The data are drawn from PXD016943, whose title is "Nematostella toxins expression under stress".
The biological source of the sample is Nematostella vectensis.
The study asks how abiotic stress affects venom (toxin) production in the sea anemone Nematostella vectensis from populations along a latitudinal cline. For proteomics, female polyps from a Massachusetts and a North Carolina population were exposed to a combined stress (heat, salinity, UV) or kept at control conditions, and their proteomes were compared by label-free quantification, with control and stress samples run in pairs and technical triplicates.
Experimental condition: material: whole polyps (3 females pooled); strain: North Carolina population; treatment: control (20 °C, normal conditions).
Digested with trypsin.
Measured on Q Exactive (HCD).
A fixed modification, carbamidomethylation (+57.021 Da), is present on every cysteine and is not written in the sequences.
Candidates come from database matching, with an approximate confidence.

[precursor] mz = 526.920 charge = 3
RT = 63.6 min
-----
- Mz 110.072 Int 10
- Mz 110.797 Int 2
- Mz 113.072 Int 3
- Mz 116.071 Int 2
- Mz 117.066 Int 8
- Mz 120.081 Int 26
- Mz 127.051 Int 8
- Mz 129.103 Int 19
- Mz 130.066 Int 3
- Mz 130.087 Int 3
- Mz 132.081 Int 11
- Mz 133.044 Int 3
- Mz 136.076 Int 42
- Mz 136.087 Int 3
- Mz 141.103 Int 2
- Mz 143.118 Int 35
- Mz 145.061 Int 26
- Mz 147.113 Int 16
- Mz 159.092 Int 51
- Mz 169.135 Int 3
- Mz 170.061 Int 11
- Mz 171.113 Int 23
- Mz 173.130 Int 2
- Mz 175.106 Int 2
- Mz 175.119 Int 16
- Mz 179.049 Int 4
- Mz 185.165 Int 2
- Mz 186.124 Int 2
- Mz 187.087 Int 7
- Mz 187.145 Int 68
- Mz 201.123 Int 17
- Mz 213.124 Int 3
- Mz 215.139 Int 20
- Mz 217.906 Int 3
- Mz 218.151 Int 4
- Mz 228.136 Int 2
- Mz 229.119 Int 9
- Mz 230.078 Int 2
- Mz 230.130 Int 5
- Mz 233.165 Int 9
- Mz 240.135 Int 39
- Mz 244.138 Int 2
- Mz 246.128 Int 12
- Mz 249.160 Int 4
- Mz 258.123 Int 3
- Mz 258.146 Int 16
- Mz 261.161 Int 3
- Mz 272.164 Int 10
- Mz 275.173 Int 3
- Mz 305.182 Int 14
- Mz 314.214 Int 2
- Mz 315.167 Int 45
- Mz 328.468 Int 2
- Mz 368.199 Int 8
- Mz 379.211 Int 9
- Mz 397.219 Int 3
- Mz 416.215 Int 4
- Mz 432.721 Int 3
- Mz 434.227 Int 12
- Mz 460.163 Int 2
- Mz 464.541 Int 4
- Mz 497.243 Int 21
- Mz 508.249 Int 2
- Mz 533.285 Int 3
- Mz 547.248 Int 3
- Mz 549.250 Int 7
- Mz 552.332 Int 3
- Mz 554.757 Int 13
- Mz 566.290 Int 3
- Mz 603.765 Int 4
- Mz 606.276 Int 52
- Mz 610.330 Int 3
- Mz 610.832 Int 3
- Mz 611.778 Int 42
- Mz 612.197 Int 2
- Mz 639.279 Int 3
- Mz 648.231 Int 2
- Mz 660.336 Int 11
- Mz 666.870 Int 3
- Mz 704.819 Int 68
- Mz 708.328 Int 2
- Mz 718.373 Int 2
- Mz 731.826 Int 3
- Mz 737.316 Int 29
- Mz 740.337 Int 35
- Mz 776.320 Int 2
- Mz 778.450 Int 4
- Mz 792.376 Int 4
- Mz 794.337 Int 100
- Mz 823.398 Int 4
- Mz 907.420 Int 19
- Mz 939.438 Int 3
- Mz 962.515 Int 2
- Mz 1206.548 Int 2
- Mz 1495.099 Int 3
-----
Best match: VAWNDEEAREGFR
Probability correct: 99%
Modifications: none | Molecular formula: C68H99N21O23 | Share of listed intensity explained: 31% | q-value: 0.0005 | Protein match: Propionyl-CoA carboxylase alpha chain, mitochondrial (NEMVEDRAFT_v1g171935, A7SLP5) | Residues: 206-218 | Observed mass: 1577.738 Da
Interpreted peaks:
y1 175.119
y3 379.211
y4 508.249
y6++ 368.199
y7++ 432.721
y8++ 497.243
y9++ 554.757
y10++ 611.778
y11++ 704.819
y12++ 740.337
b2 171.113
y12-NH3++ 731.826
a2 143.118
imm. F 120.081
imm. W 159.092